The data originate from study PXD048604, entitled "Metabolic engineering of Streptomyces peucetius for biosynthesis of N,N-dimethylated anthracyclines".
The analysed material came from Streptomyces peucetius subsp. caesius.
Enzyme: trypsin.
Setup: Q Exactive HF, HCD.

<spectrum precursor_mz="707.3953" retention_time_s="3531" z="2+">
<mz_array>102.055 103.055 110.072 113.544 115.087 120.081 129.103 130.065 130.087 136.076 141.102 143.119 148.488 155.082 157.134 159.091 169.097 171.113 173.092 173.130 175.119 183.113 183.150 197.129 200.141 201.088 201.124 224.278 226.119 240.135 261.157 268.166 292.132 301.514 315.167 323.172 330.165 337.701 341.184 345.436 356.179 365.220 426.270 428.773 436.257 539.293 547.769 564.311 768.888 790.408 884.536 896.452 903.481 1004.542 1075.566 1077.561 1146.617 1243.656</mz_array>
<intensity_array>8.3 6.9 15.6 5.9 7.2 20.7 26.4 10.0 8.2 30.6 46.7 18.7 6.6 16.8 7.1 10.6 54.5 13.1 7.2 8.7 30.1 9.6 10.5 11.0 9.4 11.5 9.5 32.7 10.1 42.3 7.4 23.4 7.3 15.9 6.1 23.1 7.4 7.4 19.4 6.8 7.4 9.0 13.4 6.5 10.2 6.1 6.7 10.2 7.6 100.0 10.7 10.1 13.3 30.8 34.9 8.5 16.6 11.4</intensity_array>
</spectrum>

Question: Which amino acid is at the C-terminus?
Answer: Residue: arginine (R).

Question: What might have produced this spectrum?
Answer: AVPAATLPELFER (0.99)

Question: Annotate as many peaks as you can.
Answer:
| m/z | ion |
|---|---|
| 790.408 | y6 |
| 240.135 | int PAA |
| 1075.566 | y9 |
| 1004.542 | y8 |
| 175.119 | y1 |
| 268.166 | b3 |
| 120.081 | imm(F) |
| 341.184 | int PAAT |
| 143.119 | a2 |
| 1146.617 | y10 |
| 903.481 | y7 |
| 171.113 | b2 |
| 1243.656 | y11 |
| 564.311 | y4 |
| 102.055 | imm(E) |